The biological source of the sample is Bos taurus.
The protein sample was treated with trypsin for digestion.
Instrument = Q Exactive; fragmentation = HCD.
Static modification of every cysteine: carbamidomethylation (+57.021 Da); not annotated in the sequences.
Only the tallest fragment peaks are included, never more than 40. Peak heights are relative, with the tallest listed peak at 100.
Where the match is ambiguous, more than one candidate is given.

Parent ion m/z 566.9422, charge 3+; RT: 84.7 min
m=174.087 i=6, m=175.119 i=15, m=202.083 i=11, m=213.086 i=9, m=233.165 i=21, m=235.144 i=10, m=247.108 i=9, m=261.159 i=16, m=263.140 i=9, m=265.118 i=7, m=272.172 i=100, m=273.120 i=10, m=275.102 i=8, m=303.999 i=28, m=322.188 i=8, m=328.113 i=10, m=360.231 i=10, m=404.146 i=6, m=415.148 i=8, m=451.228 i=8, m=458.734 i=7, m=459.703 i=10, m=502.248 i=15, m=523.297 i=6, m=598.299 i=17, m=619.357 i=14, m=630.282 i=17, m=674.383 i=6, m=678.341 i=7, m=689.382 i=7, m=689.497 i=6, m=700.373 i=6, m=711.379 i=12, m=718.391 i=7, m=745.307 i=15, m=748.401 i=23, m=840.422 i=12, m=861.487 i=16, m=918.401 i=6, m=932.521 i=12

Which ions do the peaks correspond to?
y1 (175.12), a2 (233.17), b2 (261.16), y2 (272.17), b3 (360.23), b4 (523.30), y5 (630.28), y6 (745.31)

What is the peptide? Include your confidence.
FLVYVANFDENDPR
Match confidence: 0.99
Further peaks fit a co-eluting peptide: NSALEMILSR/2 at m/z 567.30, with b2 (202.08), b3 (273.12), y5 (619.36), y6 (748.40), y7 (861.49), y8 (932.52)